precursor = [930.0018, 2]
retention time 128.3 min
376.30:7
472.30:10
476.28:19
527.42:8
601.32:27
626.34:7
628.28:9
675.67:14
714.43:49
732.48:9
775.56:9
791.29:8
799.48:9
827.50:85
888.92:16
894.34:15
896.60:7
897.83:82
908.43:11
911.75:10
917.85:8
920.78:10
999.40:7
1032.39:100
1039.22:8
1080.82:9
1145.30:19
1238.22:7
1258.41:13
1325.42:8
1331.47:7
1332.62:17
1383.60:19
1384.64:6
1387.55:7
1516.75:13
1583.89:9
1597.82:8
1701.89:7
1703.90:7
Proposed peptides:
1. [TMT6plex]-IEELLPGSSIDAETR [99%]
Modified residues: a TMT 6/10/11-plex tag on the N-terminus
Elemental formula: C77[13C]4H136N19[15N]O29
Calculated mass: 1857.9887 Da
Explained intensity: 54%
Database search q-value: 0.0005
Protein: Serpin B9 (SERPINB9, P50453)
Position in protein: 144-158
Measured neutral mass: 1857.989 Da
Order not fixed by the main ion series: P6-S8, S9-D11, A12-E13, T14-R15
Interpreted peaks: y4 = 476.28 | y7 = 791.29 | y10 = 1032.39 | y13 = 1387.55 | y14 = 1516.75 | b2 = 472.30 | b3 = 601.32 | b4 = 714.43 | b5 = 827.50 | b11 = 1383.60 | b13 = 1583.89 | a5 = 799.48 | a6 = 896.60 | precursor-H2O^2+ = 920.78 | b11 iso1 = 1384.64

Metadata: Material from Homo sapiens was analysed. Conditions of this sample: run type: fraction series; material: hiPSC-derived pancreatic endocrine cells and adult pancreatic islets (mixed in TMT pool); extract: basic pH reversed-phase peptide fraction. Proteins were digested with trypsin. Instrument: Orbitrap Fusion, CID. Low-resolution MS/MS; allow 0.5 m/z on fragment masses.